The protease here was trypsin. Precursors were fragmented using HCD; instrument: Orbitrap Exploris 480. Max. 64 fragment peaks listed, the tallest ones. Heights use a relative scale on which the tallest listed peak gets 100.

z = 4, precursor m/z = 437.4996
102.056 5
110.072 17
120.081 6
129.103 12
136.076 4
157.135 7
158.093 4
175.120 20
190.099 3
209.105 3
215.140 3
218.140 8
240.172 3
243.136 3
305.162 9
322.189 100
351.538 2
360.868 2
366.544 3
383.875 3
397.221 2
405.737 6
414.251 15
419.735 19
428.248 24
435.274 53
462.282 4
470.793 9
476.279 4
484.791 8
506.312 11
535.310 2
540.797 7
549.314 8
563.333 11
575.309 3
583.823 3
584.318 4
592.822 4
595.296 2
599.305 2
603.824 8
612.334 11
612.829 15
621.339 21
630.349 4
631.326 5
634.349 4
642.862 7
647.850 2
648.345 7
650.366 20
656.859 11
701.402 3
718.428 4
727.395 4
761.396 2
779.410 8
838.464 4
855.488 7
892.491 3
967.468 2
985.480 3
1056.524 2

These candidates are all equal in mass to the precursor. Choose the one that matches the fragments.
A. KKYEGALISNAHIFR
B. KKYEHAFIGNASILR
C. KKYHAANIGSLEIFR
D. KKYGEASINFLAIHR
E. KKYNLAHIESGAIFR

Answer: E
Count the b and y ions that match: 7 for A, 3 for B, 6 for C, 2 for D and 18 for E.

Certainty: almost certain, 99%
Peak annotations:
175.12  y1
322.19  y2
435.27  y3
218.14  y3++
506.31  y4
563.33  y5
650.37  y6
779.41  y7
892.49  y8
129.10  b2++
718.43  b6
855.49  b7
428.25  b7++
484.79  b8++
549.31  b9++
366.54  b9+++
621.34  b11++
656.86  b12++
158.09  y1-NH3
305.16  y2-NH3
761.40  y7-H2O
240.17  b2-NH3
701.40  b6-NH3
838.46  b7-NH3
419.74  b7-NH3++
476.28  b8-NH3++
540.80  b9-NH3++
583.82  b10-H2O++
584.32  b10-NH3++
612.33  b11-H2O++
612.83  b11-NH3++
647.85  b12-H2O++
648.35  b12-NH3++
209.11  internal-AH
215.14  internal-IE-CO
243.14  internal-IE
102.06  immonium E
110.07  immonium H
120.08  immonium F
136.08  immonium Y